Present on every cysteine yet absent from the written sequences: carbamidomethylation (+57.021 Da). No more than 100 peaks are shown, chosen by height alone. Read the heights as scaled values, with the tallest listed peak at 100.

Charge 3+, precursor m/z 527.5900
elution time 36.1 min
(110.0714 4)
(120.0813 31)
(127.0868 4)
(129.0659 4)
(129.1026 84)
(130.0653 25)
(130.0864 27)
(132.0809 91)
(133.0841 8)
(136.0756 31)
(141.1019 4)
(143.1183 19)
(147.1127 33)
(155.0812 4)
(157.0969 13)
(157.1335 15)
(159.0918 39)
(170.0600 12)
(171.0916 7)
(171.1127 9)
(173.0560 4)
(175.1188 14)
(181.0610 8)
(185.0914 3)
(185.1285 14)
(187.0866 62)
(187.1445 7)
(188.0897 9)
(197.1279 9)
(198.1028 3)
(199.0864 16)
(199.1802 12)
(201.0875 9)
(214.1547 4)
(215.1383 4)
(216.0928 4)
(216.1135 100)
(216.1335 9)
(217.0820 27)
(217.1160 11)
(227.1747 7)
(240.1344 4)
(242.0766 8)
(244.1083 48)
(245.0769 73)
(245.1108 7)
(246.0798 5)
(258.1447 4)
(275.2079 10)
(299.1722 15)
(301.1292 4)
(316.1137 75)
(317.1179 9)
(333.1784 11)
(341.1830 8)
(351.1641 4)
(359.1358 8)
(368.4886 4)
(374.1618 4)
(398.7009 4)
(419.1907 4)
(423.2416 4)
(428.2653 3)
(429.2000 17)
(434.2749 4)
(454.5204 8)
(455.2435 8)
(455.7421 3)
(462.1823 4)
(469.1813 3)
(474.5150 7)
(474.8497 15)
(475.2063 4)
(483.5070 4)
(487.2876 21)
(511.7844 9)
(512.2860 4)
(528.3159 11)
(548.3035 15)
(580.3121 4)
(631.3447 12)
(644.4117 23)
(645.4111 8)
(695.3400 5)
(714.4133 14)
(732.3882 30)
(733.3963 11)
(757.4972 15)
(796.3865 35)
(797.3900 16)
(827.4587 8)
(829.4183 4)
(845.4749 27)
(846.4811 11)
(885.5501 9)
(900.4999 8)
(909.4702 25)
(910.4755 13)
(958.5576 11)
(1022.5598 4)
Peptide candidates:
  GWDEALLTM[Oxidation]SKGEK	99%
Modifications: oxidation on M9
Elemental formula: C68H109N17O24S
Error: -4.4 ppm
Intensity explained: 47%
Precursor neutral mass: 1579.748 Da
Residues whose order the peaks leave open: G1-W2, E4-A5, S10-K11, G12-E13
Matched peaks: 129.1026 y1-H2O, 130.0864 y1-NH3, 147.1127 y1, 159.0918 W immonium, 216.1135 a2, 217.1160 a2 M+1, 244.1083 b2, 245.1108 b2 M+1, 258.1447 y2-H2O, 316.1137 int. DEA, 317.1179 int. DEA M+1, 333.1784 y3, 359.1358 b3, 398.7009 y7²⁺, 423.2416 y8-CH4SO²⁺, 429.2000 int. DEAL, 455.2435 y8²⁺, 455.7421 y8²⁺ M+1, 511.7844 y9²⁺, 512.2860 y9²⁺ M+1, 548.3035 y5, 631.3447 y6-CH4SO, 695.3400 y6, 732.3882 y7-CH4SO, 733.3963 y7-CH4SO M+1, 796.3865 y7, 797.3900 y7 M+1, 845.4749 y8-CH4SO, 846.4811 y8-CH4SO M+1, 909.4702 y8, 910.4755 y8 M+1, 958.5576 y9-CH4SO, 1022.5598 y9

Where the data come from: The analysed material came from Homo sapiens. Conditions of this sample: material: lung tissue; clinical group: lung squamous cell carcinoma tumor; method: label-free LC-MS/MS, Q Exactive, basic reversed-phase fractionation; fraction: bRPLC fraction 10. Proteins were digested with trypsin. Method used for fragmentation: HCD.